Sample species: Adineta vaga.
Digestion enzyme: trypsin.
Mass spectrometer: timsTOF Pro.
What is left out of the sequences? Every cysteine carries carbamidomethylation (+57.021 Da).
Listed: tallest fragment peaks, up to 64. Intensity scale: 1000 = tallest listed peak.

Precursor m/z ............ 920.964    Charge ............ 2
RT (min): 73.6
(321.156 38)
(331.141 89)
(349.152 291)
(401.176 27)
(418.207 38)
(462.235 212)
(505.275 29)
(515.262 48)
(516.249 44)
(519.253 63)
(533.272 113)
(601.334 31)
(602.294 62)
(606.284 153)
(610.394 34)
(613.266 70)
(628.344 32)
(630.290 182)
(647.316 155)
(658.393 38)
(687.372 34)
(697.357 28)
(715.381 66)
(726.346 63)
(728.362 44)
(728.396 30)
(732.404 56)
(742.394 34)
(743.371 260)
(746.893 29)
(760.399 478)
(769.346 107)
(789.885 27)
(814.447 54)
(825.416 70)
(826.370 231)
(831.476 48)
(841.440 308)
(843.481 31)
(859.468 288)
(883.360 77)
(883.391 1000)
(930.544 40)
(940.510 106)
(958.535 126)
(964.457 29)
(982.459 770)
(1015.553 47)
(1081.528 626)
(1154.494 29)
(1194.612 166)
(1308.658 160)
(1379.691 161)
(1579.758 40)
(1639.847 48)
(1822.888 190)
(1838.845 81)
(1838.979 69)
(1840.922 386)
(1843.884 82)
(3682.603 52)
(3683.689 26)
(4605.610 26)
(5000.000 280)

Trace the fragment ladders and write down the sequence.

The neutral mass is 1839.913 Da for the 2+ precursor at m/z 920.964.

Reading the y ions from the C-terminus, with water plus a proton (19.018) as the start:
y 418.207: +399.189 = residues left unassigned
y 519.253: +101.046 = T
y 606.284: +87.031 = S
y 769.346: +163.062 = Y
y 826.370: +57.024 = G
y 883.391: +57.021 = G
y 982.459: +99.068 = V
y 1081.528: +99.069 = V
y 1194.612: +113.084 = L/I
y 1308.658: +114.046 = N
y 1379.691: +71.033 = A
y 1639.847: +260.156 = perhaps F + L/I (order unknown)
Intact peptide (MH+) less the final y ion: 201.07 = perhaps N + S (order unknown)

b ladder from the N-terminus, baseline proton = 1.007:
b 349.152: +348.145 = residues left unassigned
b 462.235: +113.083 = L/I
b 533.272: +71.037 = A
b 647.316: +114.044 = N
b 760.399: +113.083 = L/I
b 859.468: +99.069 = V
b 958.535: +99.067 = V
b 1015.553: +57.018 = G

From b 349.152, y 1639.847 and the neutral mass: 147.07 = F

What the steps support is [201.07 Da]FLANLVVGGYST[399.189 Da]; they leave the rest open. Any L could be I.

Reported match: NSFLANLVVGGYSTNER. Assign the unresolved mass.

- NS: calculated 201.075, observed 201.07
- NER: calculated 399.187, observed 399.189
The whole peptide comes to 1839.912 Da, against 1839.913 measured.

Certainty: 0.99
Annotation: [(321.156, "a3"), (331.141, "b3-H2O"), (349.152, "b3"), (401.176, "y3-NH3"), (418.207, "y3"), (462.235, "b4"), (505.275, "a5"), (515.262, "b5-H2O"), (516.249, "b5-NH3"), (519.253, "y4"), (533.272, "b5"), (606.284, "y5"), (630.290, "b6-NH3"), (647.316, "b6"), (732.404, "a7"), (742.394, "b7-H2O"), (743.371, "b7-NH3"), (746.893, "y14^2"), (760.399, "b7"), (769.346, "y6"), (826.370, "y7"), (831.476, "a8"), (859.468, "b8"), (883.391, "y8"), (930.544, "a9"), (958.535, "b9"), (964.457, "y9-H2O"), (982.459, "y9"), (1015.553, "b10"), (1081.528, "y10"), (1194.612, "y11"), (1308.658, "y12"), (1379.691, "y13"), (1639.847, "y15"), (1840.922, "parent")]